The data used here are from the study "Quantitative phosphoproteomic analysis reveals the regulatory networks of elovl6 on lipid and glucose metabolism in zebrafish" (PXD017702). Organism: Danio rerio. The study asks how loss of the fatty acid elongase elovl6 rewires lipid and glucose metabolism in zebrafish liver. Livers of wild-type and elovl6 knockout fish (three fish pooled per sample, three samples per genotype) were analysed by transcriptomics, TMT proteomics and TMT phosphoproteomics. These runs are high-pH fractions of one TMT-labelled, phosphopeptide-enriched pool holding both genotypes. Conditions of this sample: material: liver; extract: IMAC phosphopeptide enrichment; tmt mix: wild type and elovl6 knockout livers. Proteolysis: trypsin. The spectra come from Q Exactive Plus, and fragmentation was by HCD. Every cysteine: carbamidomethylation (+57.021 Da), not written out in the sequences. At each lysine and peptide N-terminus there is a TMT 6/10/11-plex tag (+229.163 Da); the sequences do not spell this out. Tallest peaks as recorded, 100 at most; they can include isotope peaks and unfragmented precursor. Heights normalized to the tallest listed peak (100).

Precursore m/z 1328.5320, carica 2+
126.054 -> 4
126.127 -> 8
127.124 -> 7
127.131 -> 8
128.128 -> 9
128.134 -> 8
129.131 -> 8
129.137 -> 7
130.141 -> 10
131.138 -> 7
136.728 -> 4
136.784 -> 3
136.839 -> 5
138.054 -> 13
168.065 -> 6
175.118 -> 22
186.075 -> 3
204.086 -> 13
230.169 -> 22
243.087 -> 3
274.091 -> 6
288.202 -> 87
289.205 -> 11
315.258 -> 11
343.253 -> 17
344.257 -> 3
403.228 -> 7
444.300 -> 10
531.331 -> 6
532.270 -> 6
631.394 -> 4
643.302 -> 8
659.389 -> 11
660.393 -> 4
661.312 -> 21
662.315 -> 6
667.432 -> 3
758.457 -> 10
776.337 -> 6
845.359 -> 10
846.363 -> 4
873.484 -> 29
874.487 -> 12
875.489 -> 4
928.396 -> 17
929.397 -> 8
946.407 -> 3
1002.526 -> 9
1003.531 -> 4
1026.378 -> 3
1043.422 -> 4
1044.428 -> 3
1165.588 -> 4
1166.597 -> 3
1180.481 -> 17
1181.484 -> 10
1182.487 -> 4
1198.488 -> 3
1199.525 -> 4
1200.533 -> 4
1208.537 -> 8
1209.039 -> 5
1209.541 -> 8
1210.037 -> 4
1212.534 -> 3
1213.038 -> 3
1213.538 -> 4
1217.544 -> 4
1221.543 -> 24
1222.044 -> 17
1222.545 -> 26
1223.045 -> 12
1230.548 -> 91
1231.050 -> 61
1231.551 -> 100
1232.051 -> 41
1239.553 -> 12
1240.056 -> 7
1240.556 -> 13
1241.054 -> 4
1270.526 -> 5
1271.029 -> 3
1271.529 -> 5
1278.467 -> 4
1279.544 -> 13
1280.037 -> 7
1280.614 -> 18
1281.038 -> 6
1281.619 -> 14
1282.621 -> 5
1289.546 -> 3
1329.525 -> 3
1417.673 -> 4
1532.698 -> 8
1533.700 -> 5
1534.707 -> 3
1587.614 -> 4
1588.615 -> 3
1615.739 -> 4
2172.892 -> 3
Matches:
1. ITSQVDEYDHDT[+79.9663]S[+79.9663]DEEDIR (prob. 99%)
Modified residues: phosphorylation on T12 and phosphorylation on S13
Molecular formula: C100[13C]4H161N26[15N]O50P2
Calculated mass: 2655.0465 Da
Error: +1.1 ppm
Share of listed intensity explained: 45%
Bonds covered: 17 of 18
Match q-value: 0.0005
Protein match: Ribosome biogenesis protein bop1 (bop1, A0JMQ0)
Neutral mass: 2655.049 Da
Residues the ladder does not order: T12-S13
Peak identities: y(2)+ = 288.202, b(6)+ = 873.484, y(1)+ = 175.118, cleaved tag = 230.169, y(5)+ = 661.312, b(9)+ = 1280.614, b(1)+ = 343.253, b(9)+ isotope = 1281.619, precursor-H3PO4++ = 1279.544, b(6)+ isotope = 874.487, y(2)+ isotope = 289.205, a(1)+ = 315.258, b(4)+ = 659.389, y(7)-H3PO4+ = 845.359, b(2)+ = 444.300, reporter = 130.141, b(5)+ = 758.457, b(7)+ = 1002.526, reporter = 128.128, reporter = 127.131, b(11)+ = 1532.698, reporter = 128.134, reporter = 126.127, y(5)-H2O+ = 643.302, reporter = 129.131, reporter = 131.138, y(3)+ = 403.228, reporter = 129.137, precursor-H3PO4++ isotope = 1280.037, reporter = 127.124, y(6)+ = 776.337, y(5)+ isotope = 662.315, y(4)+ = 532.270, b(3)+ = 531.331, b(9)+ 2nd isotope = 1282.621, b(11)+ isotope = 1533.700, b(12)-H3PO4+ = 1615.739, b(6)+ 2nd isotope = 875.489, b(7)+ isotope = 1003.531, b(8)+ = 1165.588, a(4)+ = 631.394, y(10)-H3PO4+ = 1278.467, b(4)+ isotope = 660.393, y(7)-H3PO4+ isotope = 846.363, b(10)+ = 1417.673, b(11)+ 2nd isotope = 1534.707, y(8)-H3PO4+ = 1026.378, b(8)+ isotope = 1166.597, b(1)+ isotope = 344.257